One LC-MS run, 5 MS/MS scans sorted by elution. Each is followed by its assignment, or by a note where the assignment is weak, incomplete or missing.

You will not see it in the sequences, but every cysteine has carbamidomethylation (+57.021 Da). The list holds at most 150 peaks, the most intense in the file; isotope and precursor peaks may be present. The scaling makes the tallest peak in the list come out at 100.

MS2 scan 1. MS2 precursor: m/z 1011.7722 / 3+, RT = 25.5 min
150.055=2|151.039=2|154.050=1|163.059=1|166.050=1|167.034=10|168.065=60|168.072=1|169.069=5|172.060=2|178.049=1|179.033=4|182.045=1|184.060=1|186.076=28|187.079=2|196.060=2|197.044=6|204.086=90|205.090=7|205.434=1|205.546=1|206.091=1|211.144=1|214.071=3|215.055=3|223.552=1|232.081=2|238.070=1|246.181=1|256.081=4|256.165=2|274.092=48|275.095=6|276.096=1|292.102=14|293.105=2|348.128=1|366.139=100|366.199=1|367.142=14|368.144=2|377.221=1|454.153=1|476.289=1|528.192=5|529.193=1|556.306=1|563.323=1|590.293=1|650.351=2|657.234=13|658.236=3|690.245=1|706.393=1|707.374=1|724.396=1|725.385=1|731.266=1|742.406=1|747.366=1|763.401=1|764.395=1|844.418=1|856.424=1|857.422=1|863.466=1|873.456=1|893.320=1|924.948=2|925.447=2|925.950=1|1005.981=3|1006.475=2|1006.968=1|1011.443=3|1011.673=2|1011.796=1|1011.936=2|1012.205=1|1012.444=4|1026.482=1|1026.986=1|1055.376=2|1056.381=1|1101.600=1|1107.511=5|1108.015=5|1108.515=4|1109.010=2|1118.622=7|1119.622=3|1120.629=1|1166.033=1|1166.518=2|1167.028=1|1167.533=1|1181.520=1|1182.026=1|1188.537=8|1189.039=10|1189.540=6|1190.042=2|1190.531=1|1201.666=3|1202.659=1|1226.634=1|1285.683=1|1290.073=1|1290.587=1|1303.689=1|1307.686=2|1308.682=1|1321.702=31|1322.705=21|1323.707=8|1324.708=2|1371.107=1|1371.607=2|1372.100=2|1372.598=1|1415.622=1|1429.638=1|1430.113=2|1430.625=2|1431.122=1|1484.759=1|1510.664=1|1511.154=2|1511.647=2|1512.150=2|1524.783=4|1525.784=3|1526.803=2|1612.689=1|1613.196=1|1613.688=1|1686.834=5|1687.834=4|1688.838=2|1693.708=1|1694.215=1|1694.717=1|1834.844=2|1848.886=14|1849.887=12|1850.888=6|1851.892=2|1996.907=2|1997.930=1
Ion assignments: 377.221 is y3 +MVK, 563.323 is y5 +SV, 650.351 is y6 +S, 256.165 is b3 +GVV, 168.065 is HexNAc-2H2O, 186.076 is HexNAc-H2O, 204.086 is HexNAc, 274.092 is NeuAc-H2O, 292.102 is NeuAc, 366.139 is HexHexNAc, 528.192 is Hex2HexNAc, 657.234 is HexHexNAcNeuAc, 924.948 is Y4 2+, 1005.981 is Y5 2+, 1118.622 is Y0, 1321.702 is Y1, 1524.783 is Y2, 1686.834 is Y3, 1848.886 is Y4, 1011.443 is prec 3+, 169.069 is HexNAc-2H2O isotope, 187.079 is HexNAc-H2O isotope, 205.090 is HexNAc isotope, 206.091 is HexNAc 2nd isotope, 275.095 is NeuAc-H2O isotope, 276.096 is NeuAc-H2O 2nd isotope, 293.105 is NeuAc isotope, 367.142 is HexHexNAc isotope, 368.144 is HexHexNAc 2nd isotope, 529.193 is Hex2HexNAc isotope, 658.236 is HexHexNAcNeuAc isotope, 925.447 is Y4 2+ isotope, 925.950 is Y4 2+ 2nd isotope, 1006.475 is Y5 2+ isotope, 1006.968 is Y5 2+ 2nd isotope, 1119.622 is Y0 isotope, 1120.629 is Y0 2nd isotope, 1322.705 is Y1 isotope, 1323.707 is Y1 2nd isotope, 1324.708 is Y1 3rd isotope, 1525.784 is Y2 isotope, 1687.834 is Y3 isotope, 1688.838 is Y3 2nd isotope, 1849.887 is Y4 isotope, 1850.888 is Y4 2nd isotope, 1851.892 is Y4 3rd isotope
Candidate sequences:
1) GVVVN[Glycan:HexNAc4Hex5NeuAc1]SSVMVK selected as M+1 (0.90)
Elemental formula: C121H206N18O68S; Monoisotopic mass: 3031.2936 Da; Share of listed intensity explained: 76%; Backbone bonds with an ion: 4 of 10; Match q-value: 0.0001; Precursor neutral mass: 3032.295 Da (M+1 peak)

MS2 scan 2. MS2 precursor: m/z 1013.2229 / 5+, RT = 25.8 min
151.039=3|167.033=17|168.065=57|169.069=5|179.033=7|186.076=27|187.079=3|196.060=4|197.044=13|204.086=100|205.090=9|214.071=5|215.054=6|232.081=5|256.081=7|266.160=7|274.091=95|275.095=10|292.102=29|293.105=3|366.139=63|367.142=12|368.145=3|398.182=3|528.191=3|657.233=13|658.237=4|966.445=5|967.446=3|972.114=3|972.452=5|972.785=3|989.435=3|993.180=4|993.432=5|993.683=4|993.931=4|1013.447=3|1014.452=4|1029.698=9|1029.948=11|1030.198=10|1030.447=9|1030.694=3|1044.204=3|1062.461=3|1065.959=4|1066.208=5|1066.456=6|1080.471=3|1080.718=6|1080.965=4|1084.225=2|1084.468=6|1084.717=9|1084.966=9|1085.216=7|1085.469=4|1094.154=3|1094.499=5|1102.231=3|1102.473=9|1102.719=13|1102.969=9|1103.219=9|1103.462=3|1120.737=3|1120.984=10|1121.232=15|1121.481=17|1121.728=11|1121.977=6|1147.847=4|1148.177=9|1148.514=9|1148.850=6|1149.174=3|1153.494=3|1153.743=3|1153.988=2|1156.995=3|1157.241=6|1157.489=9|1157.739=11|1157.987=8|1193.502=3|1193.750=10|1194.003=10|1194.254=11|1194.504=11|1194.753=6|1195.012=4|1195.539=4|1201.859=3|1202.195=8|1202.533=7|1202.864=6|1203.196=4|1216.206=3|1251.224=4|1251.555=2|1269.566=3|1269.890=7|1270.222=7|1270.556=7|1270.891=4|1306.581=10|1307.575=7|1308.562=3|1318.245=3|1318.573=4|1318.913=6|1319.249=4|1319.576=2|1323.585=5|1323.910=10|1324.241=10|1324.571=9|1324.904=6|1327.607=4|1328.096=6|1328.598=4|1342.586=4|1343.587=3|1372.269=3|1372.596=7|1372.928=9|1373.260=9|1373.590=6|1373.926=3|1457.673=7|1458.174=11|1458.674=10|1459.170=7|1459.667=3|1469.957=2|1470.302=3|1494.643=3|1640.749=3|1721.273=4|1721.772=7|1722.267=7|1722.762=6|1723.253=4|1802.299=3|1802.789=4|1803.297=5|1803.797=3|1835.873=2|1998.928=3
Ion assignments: no assignments
Candidate sequences: no reliable match
Precursor neutral mass: 5061.078 Da

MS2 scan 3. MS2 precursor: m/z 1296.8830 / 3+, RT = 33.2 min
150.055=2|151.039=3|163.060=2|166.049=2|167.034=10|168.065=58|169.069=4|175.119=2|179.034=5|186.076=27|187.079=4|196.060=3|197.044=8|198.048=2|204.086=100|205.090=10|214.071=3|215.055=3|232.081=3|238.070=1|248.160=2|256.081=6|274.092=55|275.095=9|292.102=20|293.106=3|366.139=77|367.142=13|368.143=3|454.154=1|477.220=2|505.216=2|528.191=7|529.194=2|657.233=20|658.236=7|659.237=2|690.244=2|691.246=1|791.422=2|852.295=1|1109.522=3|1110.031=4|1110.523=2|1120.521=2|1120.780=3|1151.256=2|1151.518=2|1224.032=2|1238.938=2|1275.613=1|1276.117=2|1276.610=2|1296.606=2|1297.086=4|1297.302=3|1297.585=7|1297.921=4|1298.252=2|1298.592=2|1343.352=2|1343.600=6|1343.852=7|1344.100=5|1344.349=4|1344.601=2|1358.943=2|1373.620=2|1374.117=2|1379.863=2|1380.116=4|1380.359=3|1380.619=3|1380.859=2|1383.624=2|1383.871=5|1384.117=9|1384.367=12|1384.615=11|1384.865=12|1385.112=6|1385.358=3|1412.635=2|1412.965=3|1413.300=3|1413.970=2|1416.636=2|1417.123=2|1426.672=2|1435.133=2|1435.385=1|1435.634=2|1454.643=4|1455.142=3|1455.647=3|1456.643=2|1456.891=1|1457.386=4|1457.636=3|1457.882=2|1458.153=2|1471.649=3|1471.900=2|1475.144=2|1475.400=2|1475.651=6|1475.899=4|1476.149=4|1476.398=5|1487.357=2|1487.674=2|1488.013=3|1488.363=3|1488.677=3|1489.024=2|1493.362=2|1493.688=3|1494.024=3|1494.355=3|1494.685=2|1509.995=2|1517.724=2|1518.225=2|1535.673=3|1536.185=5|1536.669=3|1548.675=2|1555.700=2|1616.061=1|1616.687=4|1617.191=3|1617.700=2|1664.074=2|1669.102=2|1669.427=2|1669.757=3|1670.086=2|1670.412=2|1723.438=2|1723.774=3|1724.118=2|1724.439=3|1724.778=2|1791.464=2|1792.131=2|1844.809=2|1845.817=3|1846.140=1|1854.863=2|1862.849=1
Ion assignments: 248.160 is y2 +TK, 791.422 is y8, 1426.672 is y14, 168.065 is HexNAc-2H2O, 186.076 is HexNAc-H2O, 204.086 is HexNAc, 274.092 is NeuAc-H2O, 292.102 is NeuAc, 366.139 is HexHexNAc, 528.191 is Hex2HexNAc, 657.233 is HexHexNAcNeuAc, 1109.522 is Y1 2+, 169.069 is HexNAc-2H2O isotope, 187.079 is HexNAc-H2O isotope, 205.090 is HexNAc isotope, 275.095 is NeuAc-H2O isotope, 293.106 is NeuAc isotope, 367.142 is HexHexNAc isotope, 368.143 is HexHexNAc 2nd isotope, 529.194 is Hex2HexNAc isotope, 658.236 is HexHexNAcNeuAc isotope, 659.237 is HexHexNAcNeuAc 2nd isotope, 1110.031 is Y1 2+ isotope, 1110.523 is Y1 2+ 2nd isotope
Candidate sequences:
1) VIDFN[Glycan:HexNAc3Hex6NeuAc1]CTTSSVSSALANTK selected as M+1 (0.90)
Elemental formula: C155H255N27O85S; Monoisotopic mass: 3886.6182 Da; Share of listed intensity explained: 54%; Backbone bonds with an ion: 3 of 18; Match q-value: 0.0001; Precursor neutral mass: 3887.627 Da (M+1 peak)

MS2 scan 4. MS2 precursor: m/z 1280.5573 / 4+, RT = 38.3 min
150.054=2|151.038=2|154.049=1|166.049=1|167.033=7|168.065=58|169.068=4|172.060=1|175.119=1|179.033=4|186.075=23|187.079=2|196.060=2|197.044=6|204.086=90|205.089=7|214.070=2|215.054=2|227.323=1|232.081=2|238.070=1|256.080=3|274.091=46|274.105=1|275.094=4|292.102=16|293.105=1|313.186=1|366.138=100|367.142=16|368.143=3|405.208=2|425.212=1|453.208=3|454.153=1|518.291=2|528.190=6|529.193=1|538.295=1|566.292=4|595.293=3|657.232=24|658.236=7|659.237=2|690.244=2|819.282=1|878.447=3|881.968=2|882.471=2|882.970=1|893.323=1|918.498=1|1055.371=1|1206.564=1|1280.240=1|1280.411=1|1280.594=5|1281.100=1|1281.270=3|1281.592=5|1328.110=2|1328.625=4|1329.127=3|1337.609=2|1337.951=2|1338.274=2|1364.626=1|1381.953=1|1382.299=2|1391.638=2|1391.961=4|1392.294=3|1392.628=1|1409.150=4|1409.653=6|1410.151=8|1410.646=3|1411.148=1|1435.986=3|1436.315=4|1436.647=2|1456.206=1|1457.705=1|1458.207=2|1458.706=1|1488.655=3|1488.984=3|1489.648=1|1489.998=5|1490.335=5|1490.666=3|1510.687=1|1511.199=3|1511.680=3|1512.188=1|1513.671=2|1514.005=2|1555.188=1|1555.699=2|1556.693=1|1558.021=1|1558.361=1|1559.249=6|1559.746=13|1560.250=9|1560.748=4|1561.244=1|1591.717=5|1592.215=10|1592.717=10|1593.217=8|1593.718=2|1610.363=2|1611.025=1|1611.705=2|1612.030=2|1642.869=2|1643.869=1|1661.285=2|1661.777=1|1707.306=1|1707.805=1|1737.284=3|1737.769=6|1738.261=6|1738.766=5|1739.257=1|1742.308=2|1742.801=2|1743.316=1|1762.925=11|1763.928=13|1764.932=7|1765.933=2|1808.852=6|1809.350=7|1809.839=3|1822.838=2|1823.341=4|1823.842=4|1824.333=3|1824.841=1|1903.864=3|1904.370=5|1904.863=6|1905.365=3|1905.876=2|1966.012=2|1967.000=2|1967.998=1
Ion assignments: 405.208 is y4, 518.291 is y5 +L, 918.498 is y8 +WTL, 453.208 is b4, 566.292 is b5 +I, 425.212 is a4, 538.295 is a5, 168.065 is HexNAc-2H2O, 186.075 is HexNAc-H2O, 204.086 is HexNAc, 274.091 is NeuAc-H2O, 292.102 is NeuAc, 366.138 is HexHexNAc, 528.190 is Hex2HexNAc, 657.232 is HexHexNAcNeuAc, 1559.249 is Y1 2+, 1822.838 is Y4 2+, 1903.864 is Y5 2+, 169.068 is HexNAc-2H2O isotope, 187.079 is HexNAc-H2O isotope, 205.089 is HexNAc isotope, 275.094 is NeuAc-H2O isotope, 293.105 is NeuAc isotope, 367.142 is HexHexNAc isotope, 368.143 is HexHexNAc 2nd isotope, 529.193 is Hex2HexNAc isotope, 658.236 is HexHexNAcNeuAc isotope, 659.237 is HexHexNAcNeuAc 2nd isotope, 1559.746 is Y1 2+ isotope, 1560.250 is Y1 2+ 2nd isotope, 1560.748 is Y1 2+ 3rd isotope, 1823.341 is Y4 2+ isotope, 1823.842 is Y4 2+ 2nd isotope, 1824.333 is Y4 2+ 3rd isotope, 1904.370 is Y5 2+ isotope, 1904.863 is Y5 2+ 2nd isotope, 1905.365 is Y5 2+ 3rd isotope
Candidate sequences:
1) VSEHIPVYQQEENQTDVWTLLNGSK, carrying an N-glycan of composition HexNAc4Hex5NeuAc2 (+2204.772 Da) at an undetermined site (0.90)
Precursor neutral mass: 5118.200 Da

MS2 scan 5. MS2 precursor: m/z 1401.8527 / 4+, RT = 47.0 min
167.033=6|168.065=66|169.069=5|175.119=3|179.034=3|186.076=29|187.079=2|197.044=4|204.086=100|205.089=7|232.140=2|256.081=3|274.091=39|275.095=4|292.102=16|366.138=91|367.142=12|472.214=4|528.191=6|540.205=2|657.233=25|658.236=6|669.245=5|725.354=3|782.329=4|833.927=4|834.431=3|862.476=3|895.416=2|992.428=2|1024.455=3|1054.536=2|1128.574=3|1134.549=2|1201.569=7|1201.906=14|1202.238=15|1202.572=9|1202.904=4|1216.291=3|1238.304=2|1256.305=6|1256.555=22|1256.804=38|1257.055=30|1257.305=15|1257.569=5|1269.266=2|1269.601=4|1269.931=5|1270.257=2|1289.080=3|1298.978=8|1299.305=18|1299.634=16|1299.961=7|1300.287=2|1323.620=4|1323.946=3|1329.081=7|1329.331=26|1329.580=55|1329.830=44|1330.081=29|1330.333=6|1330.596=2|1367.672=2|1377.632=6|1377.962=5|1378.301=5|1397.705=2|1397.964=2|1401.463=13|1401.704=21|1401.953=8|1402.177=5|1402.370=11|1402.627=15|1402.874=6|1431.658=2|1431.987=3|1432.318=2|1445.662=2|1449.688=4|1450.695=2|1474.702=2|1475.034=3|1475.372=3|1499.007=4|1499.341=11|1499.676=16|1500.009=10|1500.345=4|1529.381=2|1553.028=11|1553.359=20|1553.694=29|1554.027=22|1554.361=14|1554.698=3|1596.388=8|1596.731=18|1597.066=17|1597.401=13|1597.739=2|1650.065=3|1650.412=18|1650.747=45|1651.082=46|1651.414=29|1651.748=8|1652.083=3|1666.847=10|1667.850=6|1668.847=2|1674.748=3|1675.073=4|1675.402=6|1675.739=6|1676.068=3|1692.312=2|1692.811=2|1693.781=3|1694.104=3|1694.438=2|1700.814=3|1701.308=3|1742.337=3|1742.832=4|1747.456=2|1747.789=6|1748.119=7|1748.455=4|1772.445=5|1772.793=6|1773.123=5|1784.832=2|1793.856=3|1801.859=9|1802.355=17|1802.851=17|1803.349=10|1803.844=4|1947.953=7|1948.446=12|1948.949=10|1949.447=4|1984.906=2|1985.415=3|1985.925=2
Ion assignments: 175.119 is y1 +R, 232.140 is y2 +G, 1054.536 is y10, 472.214 is b4, 1449.688 is b12, 725.354 is b12 2+, 168.065 is HexNAc-2H2O, 186.076 is HexNAc-H2O, 204.086 is HexNAc, 274.091 is NeuAc-H2O, 292.102 is NeuAc, 366.138 is HexHexNAc, 528.191 is Hex2HexNAc, 657.233 is HexHexNAcNeuAc, 1201.569 is Y1 3+, 1269.266 is Y2 3+, 1801.859 is Y1 2+, 169.069 is HexNAc-2H2O isotope, 187.079 is HexNAc-H2O isotope, 205.089 is HexNAc isotope, 275.095 is NeuAc-H2O isotope, 367.142 is HexHexNAc isotope, 658.236 is HexHexNAcNeuAc isotope, 1201.906 is Y1 3+ isotope, 1202.238 is Y1 3+ 2nd isotope, 1202.572 is Y1 3+ 3rd isotope, 1269.601 is Y2 3+ isotope, 1269.931 is Y2 3+ 2nd isotope, 1270.257 is Y2 3+ 3rd isotope, 1450.695 is b12 isotope, 1802.355 is Y1 2+ isotope, 1802.851 is Y1 2+ 2nd isotope, 1803.349 is Y1 2+ 3rd isotope
Candidate sequences:
1) AREDIFMETLKDIVEYYNDSNGSHVLQGR and an N-glycan of composition HexNAc4Hex5NeuAc2 (+2204.772 Da), position not fixed by the fragments (0.90)
Precursor neutral mass: 5603.382 Da

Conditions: Proteins digested either in solution (ISD) or by protein aggregation capture (PAC); optional plasma pretreatments coded SMSC and RPR; LC-MS/MS proteomics. Peptides were generated by digestion with trypsin. These are HCD spectra.